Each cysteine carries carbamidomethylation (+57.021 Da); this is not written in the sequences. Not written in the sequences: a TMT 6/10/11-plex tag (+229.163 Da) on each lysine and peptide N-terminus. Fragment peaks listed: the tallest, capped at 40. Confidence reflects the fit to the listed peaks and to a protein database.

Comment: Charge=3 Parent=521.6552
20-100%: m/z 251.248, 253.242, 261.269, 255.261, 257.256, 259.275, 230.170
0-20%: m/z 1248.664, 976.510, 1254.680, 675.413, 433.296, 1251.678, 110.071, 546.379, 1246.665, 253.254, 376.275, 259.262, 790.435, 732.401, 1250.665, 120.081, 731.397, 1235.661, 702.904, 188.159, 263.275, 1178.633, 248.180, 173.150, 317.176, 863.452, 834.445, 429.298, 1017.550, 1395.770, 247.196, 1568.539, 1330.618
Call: KWDELGK (prob. 90%)
Modified residues: only the fixed ones
Mass error: +0.1 ppm
Explained intensity: 11%
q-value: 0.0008
Neutral mass: 1561.944 Da
Fragment assignments: whole tag (230.170), y1 (376.275), y2 (433.296), y3 (546.379), y4 (675.413)

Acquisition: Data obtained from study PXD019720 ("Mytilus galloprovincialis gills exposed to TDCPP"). Source species: Mytilus galloprovincialis. Experimental condition: run type: fraction series; material: gills; mixed conditions: control, solvent control (acetone) and TDCPP 10 µg/L at 7 and 28 days; extract: high pH reversed-phase peptide fraction; fraction: fraction 6. The digestion used trypsin. Recorded on LTQ Orbitrap Elite.